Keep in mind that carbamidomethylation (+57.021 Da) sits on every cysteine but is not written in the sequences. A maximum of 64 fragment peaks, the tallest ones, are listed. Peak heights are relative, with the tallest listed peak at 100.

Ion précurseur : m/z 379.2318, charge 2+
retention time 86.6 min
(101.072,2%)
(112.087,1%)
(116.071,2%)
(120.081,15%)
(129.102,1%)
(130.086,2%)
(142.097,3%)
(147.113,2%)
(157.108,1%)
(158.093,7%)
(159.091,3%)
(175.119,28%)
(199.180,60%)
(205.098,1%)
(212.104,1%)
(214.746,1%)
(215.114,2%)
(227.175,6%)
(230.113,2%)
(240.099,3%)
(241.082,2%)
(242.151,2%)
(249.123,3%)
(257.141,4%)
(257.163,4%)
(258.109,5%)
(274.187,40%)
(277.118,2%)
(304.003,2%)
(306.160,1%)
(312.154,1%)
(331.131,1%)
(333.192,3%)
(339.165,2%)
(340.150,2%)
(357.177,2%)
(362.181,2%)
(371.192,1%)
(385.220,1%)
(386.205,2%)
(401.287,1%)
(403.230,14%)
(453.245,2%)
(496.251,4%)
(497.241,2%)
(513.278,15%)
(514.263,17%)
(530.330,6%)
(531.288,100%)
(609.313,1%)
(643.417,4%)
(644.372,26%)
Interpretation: IIDALGR
Estimated confidence: medium, 80%
Measured neutral mass: 756.449 Da
Fragment assignments: y1 +R (175.119), y5 (531.288), y6 +I (644.372), b2 +II (227.175), y1-H2O (157.108), y1-NH3 (158.093), y2-NH3 (215.114), y5-H2O (513.278), y5-NH3 (514.263), y5-H2O++ (257.141), a2 (199.180), int. ALG (242.151), int. DALG (357.177), R-NH3 immonium (112.087)

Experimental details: Organism of origin: Helicobacter cinaedi CCUG 18818 = ATCC BAA-847. Enzyme used for proteolysis: trypsin. The instrument used was Q Exactive HF.